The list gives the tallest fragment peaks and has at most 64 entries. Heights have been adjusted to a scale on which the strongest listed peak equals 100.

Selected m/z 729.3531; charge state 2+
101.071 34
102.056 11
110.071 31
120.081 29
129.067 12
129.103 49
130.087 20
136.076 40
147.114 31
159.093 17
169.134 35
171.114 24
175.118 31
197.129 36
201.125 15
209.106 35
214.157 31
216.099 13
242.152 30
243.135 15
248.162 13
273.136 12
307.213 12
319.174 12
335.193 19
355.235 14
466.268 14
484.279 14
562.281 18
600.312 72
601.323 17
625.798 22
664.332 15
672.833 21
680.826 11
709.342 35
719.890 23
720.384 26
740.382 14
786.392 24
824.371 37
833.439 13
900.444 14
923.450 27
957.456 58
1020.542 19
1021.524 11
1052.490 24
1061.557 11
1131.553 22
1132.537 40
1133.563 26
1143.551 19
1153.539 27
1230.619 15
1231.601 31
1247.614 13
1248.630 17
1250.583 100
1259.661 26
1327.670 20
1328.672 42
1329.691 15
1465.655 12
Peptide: LSNWGNWPNVDR
Estimated confidence: 0.99
Modified residues: none; Monoisotopic mass: 1456.6848 Da; Precursor mass error: +4.7 ppm; Share of listed intensity explained: 16%; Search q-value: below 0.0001; Order not fixed by the main ion series: L1-S2, P8-D11
Matched peaks: y1 +R at 175.118, y5 at 600.312, y6 +W at 786.392, y7 +N at 900.444, y8 +G at 957.456, y9 +W at 1143.551, b2 +LS at 201.125, W immonium at 159.093

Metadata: Material from Saccharomyces cerevisiae was analysed. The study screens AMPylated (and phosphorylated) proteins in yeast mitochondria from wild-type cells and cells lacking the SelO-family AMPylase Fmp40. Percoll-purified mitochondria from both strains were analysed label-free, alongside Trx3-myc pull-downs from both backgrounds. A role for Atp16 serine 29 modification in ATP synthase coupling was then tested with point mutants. Sample conditions: material: mitochondria; genotype: fmp40 deletion; method: Orbitrap Exploris 480, DDA positive mode. The digest was prepared with trypsin. Fragment ions were generated by HCD.